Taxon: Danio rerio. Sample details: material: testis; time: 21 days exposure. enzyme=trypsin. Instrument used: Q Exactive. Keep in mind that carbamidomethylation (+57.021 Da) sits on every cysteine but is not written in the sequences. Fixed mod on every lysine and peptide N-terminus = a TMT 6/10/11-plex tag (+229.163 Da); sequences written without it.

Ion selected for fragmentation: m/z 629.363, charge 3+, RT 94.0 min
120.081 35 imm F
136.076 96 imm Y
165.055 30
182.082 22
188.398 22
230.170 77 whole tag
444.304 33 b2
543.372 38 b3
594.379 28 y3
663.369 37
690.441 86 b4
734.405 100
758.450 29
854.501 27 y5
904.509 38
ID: LTVFVQDPYFAK, 90%
PTMs: only the fixed ones; Formula: C86[13C]8H142N16[15N]2O22; Matched intensity: 60%; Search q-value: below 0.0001; Protein match: 26S proteasome non-ATPase regulatory subunit 13 (psmd13, Q7ZU69); Observed mass: 1885.067 Da; Stretches of unproven order: L1-T2, V5-D7, P8-Y9, F10-K12